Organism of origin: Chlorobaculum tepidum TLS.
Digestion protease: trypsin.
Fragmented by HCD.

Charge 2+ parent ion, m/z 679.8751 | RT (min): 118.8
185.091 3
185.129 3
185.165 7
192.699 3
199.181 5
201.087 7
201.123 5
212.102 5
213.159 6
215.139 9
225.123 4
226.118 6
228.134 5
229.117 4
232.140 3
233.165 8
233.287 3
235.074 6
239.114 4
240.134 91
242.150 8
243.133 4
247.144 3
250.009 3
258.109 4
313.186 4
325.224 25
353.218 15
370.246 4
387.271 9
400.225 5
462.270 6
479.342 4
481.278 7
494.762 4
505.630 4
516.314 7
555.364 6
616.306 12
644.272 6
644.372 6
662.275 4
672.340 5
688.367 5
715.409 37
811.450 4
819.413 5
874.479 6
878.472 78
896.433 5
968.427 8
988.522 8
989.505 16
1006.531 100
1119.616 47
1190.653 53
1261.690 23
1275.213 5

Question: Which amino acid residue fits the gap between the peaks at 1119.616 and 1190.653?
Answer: The observed gap, 71.037, agrees with the residue mass of alanine (A), 71.037.

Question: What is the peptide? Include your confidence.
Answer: PAAIQYAQELVR
Confidence in the match: almost certain, 99%

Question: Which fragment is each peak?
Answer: 185.129 internal-AI, 185.165 internal-LV-28, 213.159 internal-LV, 215.139 internal-EL-28, 225.123 internal-EL-18, 240.134 b3, 242.150 internal-IQ, 243.133 internal-EL, 258.109 internal-QE, 313.186 internal-AIQ, 325.224 a4, 353.218 b4, 370.246 y3-17, 387.271 y3, 481.278 b5, 494.762 y8-18^2, 516.314 y4, 644.372 y5, 715.409 y6, 878.472 y7, 988.522 y8-18, 989.505 y8-17, 1006.531 y8, 1119.616 y9, 1190.653 y10, 1261.690 y11

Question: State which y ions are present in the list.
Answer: y3, y4, y5, y6, y7, y8, y9, y10 and y11.

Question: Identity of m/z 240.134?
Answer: Peak m/z 240.134 -> b3: the first 3 residues (PAA), charge 1+.